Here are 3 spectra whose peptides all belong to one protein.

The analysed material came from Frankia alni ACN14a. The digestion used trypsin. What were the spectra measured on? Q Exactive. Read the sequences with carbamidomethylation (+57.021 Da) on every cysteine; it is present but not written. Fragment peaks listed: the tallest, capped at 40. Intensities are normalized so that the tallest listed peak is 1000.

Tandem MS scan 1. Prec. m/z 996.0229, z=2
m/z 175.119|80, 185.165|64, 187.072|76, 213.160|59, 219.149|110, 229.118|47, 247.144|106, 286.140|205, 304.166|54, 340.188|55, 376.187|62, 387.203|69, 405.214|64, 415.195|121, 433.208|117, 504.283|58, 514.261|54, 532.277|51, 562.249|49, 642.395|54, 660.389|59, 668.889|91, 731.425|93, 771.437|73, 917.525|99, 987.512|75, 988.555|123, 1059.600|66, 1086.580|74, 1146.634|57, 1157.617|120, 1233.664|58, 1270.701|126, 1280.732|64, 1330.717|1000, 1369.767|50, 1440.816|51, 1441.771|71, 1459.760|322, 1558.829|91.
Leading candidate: EGVFVEPSSAASVAGLLMAR [strong, 90%]
Interpreted peaks:
175.119  y1
187.072  b2
219.149  internal-VF-CO
229.118  internal-VE
247.144  internal-VF
286.140  b3
304.166  internal-GVF
376.187  internal-FVE
405.214  a4
415.195  b4-H2O
433.208  b4
504.283  a5
514.261  b5-H2O
532.277  b5
660.389  y6
731.425  y7
917.525  y9
987.512  prec-NH3 2+
988.555  y10
1059.600  y11
1146.634  y12
1233.664  y13
1330.717  y14
1459.760  y15
1558.829  y16

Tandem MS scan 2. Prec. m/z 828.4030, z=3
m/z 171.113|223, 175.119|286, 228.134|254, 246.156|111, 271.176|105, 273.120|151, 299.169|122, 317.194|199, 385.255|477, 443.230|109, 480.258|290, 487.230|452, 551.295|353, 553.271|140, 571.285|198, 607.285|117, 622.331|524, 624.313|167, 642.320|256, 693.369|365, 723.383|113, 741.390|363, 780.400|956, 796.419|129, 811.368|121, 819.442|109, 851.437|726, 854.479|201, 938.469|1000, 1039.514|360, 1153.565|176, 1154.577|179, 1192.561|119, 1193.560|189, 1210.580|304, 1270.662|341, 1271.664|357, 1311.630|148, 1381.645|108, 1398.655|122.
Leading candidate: AVGAGSQAVICASTGNTSASAAAYAAR [very strong, 99%]
Interpreted peaks:
171.113  b2
175.119  y1
228.134  b3
246.156  y2
271.176  a4
273.120  internal-GSQ
299.169  b4
317.194  y3
443.230  b6
480.258  y4
551.295  y5
553.271  b7-H2O
571.285  b7
622.331  y6
624.313  b8-H2O
642.320  b8
693.369  y7
723.383  b9-H2O
741.390  b9
780.400  y8
851.437  y9
854.479  b10
938.469  y10
1039.514  y11
1153.565  y12
1154.577  y12 M+1
1192.561  y13-H2O
1193.560  y13-NH3
1210.580  y13
1311.630  y14
1381.645  y15-NH3
1398.655  y15

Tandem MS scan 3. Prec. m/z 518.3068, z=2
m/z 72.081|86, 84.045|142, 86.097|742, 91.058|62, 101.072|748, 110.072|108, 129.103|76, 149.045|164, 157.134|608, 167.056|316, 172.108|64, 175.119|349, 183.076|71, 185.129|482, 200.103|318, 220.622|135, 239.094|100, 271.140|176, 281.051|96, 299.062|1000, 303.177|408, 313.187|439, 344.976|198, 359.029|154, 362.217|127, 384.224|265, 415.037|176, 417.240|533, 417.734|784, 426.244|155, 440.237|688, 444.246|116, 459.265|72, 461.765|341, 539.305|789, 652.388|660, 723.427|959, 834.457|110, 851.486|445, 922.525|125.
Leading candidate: LAQALVHGAR [very strong, 99%]
Interpreted peaks:
72.081  imm(V)
84.045  imm(Q-NH3)
86.097  imm(L/I)
101.072  imm(Q)
110.072  imm(H)
157.134  a2
172.108  internal-AQ-CO
175.119  y1
185.129  b2
200.103  internal-AQ
271.140  internal-AQA
303.177  y3
313.187  b3
362.217  y7 2+
384.224  b4
417.734  y8-NH3 2+
426.244  y8 2+
440.237  y4
461.765  y9 2+
539.305  y5
652.388  y6
723.427  y7
834.457  y8-NH3
851.486  y8
922.525  y9

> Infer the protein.
Threonine synthase (thrC, Q0RD96).

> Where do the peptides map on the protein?
AVGAGSQAVICASTGNTSASAAAYAAR (125-151), LAQALVHGAR (170-179), EGVFVEPSSAASVAGLLMAR (334-353).

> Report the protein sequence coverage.
Covered residues: 57/405 (14%).